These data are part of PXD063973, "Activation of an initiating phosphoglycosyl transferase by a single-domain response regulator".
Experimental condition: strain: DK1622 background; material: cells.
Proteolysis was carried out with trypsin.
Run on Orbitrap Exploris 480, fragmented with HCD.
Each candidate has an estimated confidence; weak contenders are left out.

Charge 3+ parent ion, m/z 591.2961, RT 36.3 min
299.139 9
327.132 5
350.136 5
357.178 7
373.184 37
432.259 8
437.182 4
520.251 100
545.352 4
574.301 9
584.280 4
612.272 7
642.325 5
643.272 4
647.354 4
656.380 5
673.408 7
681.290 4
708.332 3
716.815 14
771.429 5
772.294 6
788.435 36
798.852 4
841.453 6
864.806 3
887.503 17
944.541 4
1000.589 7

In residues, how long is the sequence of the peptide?
14 residues long.

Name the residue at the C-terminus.
Lysine, K.

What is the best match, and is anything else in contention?
YYEGVC[Carbamidomethyl]LVDQLWVK
Confidence in the match: secure
Alternative assignments: none found

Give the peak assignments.
432.259 [y3+] | 545.352 [y4+] | 673.408 [y5+] | 788.435 [y6+] | 887.503 [y7+] | 1000.589 [y8+] | 327.132 [b2+] | 612.272 [b5+] | 772.294 [b6+] | 656.380 [y5-NH3+] | 299.139 [a2+] | 350.136 [int YEG] | 357.178 [int DQL]

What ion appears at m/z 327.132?
m/z 327.132 = b2+; the first 2 residues (YY), charge 1+.

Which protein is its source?
Elongation factor Ts (tsf, Q1D1I0), residues 151 to 164.

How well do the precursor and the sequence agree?
By calculation the m/z is 591.2956, which means an error of +0.8 ppm.

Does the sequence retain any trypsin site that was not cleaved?
Count: 0.